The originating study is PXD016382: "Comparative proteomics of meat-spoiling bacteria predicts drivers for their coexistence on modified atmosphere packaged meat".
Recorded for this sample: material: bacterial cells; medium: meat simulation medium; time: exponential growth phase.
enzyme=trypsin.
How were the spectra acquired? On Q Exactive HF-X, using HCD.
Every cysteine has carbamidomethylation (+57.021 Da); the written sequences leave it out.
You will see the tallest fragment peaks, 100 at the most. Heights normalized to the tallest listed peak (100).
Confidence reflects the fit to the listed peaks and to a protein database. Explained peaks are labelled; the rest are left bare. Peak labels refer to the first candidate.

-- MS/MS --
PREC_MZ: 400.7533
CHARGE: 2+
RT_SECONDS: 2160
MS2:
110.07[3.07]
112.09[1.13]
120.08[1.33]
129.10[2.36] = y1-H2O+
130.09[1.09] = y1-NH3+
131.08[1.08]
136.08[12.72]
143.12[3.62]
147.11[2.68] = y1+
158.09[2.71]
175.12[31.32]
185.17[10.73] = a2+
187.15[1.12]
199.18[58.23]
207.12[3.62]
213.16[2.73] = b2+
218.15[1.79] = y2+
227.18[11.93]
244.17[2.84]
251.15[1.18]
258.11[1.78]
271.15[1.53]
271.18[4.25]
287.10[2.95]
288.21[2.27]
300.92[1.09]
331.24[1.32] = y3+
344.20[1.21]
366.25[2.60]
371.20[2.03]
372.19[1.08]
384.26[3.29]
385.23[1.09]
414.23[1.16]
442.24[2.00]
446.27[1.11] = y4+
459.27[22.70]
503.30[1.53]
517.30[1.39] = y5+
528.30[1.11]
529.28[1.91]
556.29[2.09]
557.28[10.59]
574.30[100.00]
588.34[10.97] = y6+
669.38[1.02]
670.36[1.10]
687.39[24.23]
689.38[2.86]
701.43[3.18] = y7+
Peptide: VLAADLAK (90%)
Modifications: none; Mass error: +14.6 ppm; Share of listed intensity explained: 11%; Species: Carnobacterium maltaromaticum; Precursor neutral mass: 799.492 Da